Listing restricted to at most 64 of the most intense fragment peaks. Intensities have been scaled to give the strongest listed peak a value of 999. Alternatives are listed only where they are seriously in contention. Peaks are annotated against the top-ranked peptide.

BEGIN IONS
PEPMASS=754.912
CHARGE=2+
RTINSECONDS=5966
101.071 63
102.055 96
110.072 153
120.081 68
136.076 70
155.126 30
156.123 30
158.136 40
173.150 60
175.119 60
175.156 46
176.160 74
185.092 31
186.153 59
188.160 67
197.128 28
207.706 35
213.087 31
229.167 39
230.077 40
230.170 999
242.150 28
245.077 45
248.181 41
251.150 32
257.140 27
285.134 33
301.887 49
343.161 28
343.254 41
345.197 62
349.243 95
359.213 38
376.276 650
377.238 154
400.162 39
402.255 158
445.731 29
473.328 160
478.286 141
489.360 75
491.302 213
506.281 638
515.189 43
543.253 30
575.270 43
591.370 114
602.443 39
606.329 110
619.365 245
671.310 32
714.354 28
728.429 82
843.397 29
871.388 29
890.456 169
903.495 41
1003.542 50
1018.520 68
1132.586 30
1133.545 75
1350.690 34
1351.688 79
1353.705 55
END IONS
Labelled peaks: imm. E (102.055) | imm. H (110.072) | imm. F (120.081) | intact tag (230.170) | IH internal (251.150) | HF-CO internal (257.140) | HF internal (285.134) | a(1) (349.243) | y(1) (376.276) | b(1) (377.238) | HFD internal (400.162) | y(5)^2 (445.731) | a(2) (478.286) | y(2) (491.302) | b(2) (506.281) | HFDD internal (515.189) | a(3) (591.370) | y(3) (606.329) | b(3) (619.365) | y(5) (890.456) | b(5) (903.495) | y(6) (1003.542) | b(6) (1018.520) | y(7) (1132.586) | b(7) (1133.545)
Sequences that fit:
#1 [+229.1629]-FEIHFDDK[+229.1629]: almost certain
Modifications: a TMT 6/10/11-plex tag on the N-terminus and a TMT 6/10/11-plex tag on K8 | Monoisotopic mass: 1507.8077 Da | Explained intensity: 68% | Source protein: Myomesin-1 (Myom1, Q62234) | Observed mass: 1507.809 Da

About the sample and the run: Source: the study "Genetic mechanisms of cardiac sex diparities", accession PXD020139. Organism(s): Mus musculus. Experimental condition: material: heart; mixed conditions: sexes and strains or genotypes in one TMT set; fraction: 3. Digestion of the proteins employed trypsin. The peptide ions were fragmented by HCD; the mass spectrometer was Q Exactive HF.